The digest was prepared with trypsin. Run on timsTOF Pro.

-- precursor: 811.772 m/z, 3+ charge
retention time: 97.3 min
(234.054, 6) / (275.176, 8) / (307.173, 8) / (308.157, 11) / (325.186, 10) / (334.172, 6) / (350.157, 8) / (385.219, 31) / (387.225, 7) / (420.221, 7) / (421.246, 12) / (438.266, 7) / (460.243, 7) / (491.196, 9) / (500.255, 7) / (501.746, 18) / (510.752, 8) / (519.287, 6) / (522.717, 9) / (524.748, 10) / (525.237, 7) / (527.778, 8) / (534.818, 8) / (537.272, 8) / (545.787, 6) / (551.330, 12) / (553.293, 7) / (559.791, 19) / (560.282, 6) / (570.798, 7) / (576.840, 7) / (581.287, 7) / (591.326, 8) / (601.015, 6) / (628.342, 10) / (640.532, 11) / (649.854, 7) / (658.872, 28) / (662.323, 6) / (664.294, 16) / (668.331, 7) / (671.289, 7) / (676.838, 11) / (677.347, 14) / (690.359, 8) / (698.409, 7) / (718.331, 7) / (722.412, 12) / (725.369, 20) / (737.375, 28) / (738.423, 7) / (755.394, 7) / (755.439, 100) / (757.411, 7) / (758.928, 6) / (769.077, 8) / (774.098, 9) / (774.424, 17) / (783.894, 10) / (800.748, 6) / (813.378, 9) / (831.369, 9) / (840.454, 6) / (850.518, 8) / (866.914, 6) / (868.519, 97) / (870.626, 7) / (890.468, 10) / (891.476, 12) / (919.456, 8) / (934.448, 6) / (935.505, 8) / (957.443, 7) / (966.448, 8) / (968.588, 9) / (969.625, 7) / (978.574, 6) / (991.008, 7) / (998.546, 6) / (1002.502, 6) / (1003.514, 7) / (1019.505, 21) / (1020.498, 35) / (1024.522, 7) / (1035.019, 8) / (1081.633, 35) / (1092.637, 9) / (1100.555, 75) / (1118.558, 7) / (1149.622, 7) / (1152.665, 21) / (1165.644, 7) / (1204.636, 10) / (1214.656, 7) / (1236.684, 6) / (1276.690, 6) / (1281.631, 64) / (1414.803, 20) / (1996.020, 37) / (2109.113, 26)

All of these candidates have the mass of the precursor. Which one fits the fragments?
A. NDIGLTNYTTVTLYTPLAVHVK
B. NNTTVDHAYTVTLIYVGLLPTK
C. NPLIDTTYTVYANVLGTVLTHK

C. How many b and y ions match? 0 for A, 0 for B and 18 for C.

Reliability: 99%
Ion assignments: 307.173 b3-H2O+; 308.157 b3-NH3+; 325.186 b3+; 334.172 internal VYA; 385.219 y3+; 421.246 b4-NH3+; 438.266 b4+; 553.293 b5+; 576.840 y11++; 649.854 y12-NH3++; 698.409 y6+; 737.375 b7-H2O+; 738.423 y7-NH3+; 755.394 b7+; 755.439 y7+; 850.518 y8-H2O+; 868.519 y8+; 890.468 y16++; 1019.505 b9+; 1081.633 y10+; 1100.555 b10-H2O+; 1118.558 b10+; 1152.665 y11+; 1281.631 b11+; 1414.803 y13+; 1996.020 y18+; 2109.113 y19+